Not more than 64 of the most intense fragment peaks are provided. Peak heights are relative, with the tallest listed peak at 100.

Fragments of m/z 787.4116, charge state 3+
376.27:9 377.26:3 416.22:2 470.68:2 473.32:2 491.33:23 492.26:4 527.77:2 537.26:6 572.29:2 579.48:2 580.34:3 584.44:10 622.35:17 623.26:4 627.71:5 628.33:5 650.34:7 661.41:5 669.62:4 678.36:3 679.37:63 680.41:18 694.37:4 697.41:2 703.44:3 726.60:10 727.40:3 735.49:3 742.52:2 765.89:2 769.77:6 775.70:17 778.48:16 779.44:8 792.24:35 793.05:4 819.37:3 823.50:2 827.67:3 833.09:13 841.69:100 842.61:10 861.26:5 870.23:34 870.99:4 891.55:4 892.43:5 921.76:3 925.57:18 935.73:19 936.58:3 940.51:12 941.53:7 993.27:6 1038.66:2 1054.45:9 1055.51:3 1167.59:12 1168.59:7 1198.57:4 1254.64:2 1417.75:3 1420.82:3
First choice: (tmt)-DYADFVNLSTNLVGMDK(tmt) 99%
Modifications: a TMT 6/10/11-plex tag on the N-terminus and a TMT 6/10/11-plex tag on K17
Monoisotopic mass: 2359.2135 Da
Intensity explained: 73%
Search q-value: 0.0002
Source protein: Conserved oligomeric Golgi complex subunit 2 (COG2, Q14746)
Taxon: Homo sapiens
Observed mass: 2359.213 Da
Ions assigned: 376.27 = y_1; 491.33 = y_2; 622.35 = y_3; 679.37 = y_4; 778.48 = y_5; 1420.82 = y_11; 694.37 = b_4; 940.51 = b_6; 1054.45 = b_7; 1167.59 = b_8; 584.44 = b_8^2; 1254.64 = b_9; 678.36 = b_10^2; 735.49 = b_11^2; 792.24 = b_12^2; 841.69 = b_13^2; 870.23 = b_14^2; 935.73 = b_15^2; 473.32 = y_2-H2O; 661.41 = y_4-H2O; 726.60 = b_11-H2O^2; 377.26 = y_1 iso1; 492.26 = y_2 iso1; 623.26 = y_3 iso1; 680.41 = y_4 iso1; 779.44 = y_5 iso1; 941.53 = b_6 iso1; 1055.51 = b_7 iso1; 1168.59 = b_8 iso1

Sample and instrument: Taxon: Homo sapiens. Experimental condition: fraction: 17. Proteins were subjected to digestion with trypsin. Tandem mass spectra were obtained on Orbitrap Fusion Lumos by means of CID fragmentation. Fragment m/z values are accurate only to about 0.5.